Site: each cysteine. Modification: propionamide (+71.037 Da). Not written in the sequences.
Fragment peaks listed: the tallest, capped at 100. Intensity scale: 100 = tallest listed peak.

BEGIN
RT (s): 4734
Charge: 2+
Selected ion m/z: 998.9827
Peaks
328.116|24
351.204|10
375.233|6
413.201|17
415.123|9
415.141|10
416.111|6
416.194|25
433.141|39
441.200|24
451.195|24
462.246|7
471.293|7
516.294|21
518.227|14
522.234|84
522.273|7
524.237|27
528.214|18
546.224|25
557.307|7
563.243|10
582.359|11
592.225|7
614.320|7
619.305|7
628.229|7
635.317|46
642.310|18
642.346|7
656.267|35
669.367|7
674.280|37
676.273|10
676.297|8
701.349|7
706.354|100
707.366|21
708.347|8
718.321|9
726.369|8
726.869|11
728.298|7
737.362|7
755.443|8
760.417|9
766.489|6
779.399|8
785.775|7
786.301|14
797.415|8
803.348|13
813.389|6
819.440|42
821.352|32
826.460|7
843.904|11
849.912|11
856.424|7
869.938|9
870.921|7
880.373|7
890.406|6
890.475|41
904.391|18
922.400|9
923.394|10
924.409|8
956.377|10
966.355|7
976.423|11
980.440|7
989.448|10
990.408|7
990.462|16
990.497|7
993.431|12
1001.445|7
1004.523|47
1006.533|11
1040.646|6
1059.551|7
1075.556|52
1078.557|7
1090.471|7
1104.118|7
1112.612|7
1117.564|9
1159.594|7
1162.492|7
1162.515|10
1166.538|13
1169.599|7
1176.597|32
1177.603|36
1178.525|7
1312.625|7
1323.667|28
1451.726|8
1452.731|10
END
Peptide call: EECLQFTANALALAM(+15.99)ER, probability 99%
Molecular formula: C84H137N23O29S2 | Mass error: +5.7 ppm | Matched intensity: 60% | Backbone bonds with an ion: 13 of 16 | Source protein: Proteasome subunit beta type-6 (PSMB6, P28072) | Residues: 184-200 | Taxon: Homo sapiens | Precursor neutral mass: 1995.951 Da
Annotated peaks:
ion	m/z
y3	451.195
y4	522.234
y5	635.317
y6	706.354
y7	819.440
y8	890.475
y9	1004.523
y10	1075.556
y11	1176.597
y12	1323.667
y13	1451.726
y13^2+	726.369
y15^2+	869.938
b3	433.141
b4	546.224
b5	674.280
b6	821.352
b7	922.400
b8	993.431
b10	1178.525
y7-CH4SO	755.443
y11-CH4SO	1112.612
y11-NH3	1159.594
b3-H2O	415.123
b4-H2O	528.214
b5-H2O	656.267
b6-H2O	803.348
b7-H2O	904.391
b8-NH3	976.423
a4	518.227
precursor-NH3^2+	990.462
int. CLQ	416.194
y13^2+ isotope	726.869
y11 isotope	1177.603
y13 isotope	1452.731

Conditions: Sample origin: Homo sapiens. Conditions of this sample: material: cerebral cortex; clinical group: chronic traumatic encephalopathy; extract: sarkosyl-insoluble fraction. The digest was prepared with trypsin. The mass spectrometer used for acquisition was timsTOF Pro.